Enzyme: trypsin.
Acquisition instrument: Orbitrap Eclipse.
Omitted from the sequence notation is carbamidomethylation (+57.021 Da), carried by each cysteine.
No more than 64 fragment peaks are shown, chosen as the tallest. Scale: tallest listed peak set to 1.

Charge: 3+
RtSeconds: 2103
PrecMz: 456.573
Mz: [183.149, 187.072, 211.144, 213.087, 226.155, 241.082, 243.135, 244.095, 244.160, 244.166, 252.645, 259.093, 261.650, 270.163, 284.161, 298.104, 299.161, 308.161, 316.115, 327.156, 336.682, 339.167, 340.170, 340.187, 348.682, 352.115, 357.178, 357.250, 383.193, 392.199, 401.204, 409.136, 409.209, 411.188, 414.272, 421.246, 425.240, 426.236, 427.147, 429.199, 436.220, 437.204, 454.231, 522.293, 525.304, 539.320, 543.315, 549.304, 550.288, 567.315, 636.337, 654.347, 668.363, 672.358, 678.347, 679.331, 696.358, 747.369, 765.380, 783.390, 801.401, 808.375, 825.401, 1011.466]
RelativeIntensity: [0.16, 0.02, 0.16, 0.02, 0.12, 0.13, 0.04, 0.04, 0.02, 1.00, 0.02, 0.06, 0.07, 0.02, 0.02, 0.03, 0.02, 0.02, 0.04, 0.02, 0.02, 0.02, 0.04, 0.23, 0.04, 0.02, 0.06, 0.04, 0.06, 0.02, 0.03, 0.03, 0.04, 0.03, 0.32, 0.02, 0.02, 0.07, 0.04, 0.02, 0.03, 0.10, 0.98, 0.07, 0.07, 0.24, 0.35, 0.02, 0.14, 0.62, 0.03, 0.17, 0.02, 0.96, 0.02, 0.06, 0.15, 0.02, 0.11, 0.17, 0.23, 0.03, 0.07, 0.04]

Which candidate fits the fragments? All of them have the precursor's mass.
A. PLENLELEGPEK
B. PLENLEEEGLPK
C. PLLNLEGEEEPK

PLENLEEEGLPK, labeled B. Matched b and y ion counts: 9 for A, 15 for B and 2 for C.

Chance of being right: 99%
Peak annotations: 183.149: a2 | 187.072: internal-EG | 211.144: b2 | 226.155: y2-H2O | 241.082: internal-EE-H2O | 243.135: internal-LE | 244.095: internal-EN | 244.166: y2 | 259.093: internal-EE | 298.104: internal-EEG-H2O | 316.115: internal-EEG | 336.682: y6++ | 339.167: internal-LEN-H2O | 340.187: b3 | 357.178: internal-LEN | 357.250: y3 | 392.199: y7-H2O++ | 401.204: y7++ | 414.272: y4 | 426.236: a4 | 429.199: internal-EEGL | 436.220: b4-H2O | 437.204: b4-NH3 | 454.231: b4 | 525.304: y5-H2O | 539.320: a5 | 543.315: y5 | 549.304: b5-H2O | 550.288: b5-NH3 | 567.315: b5 | 654.347: y6-H2O | 668.363: a6 | 672.358: y6 | 678.347: b6-H2O | 679.331: b6-NH3 | 696.358: b6 | 783.390: y7-H2O | 801.401: y7 | 808.375: b7-NH3 | 825.401: b7 | 1011.466: b9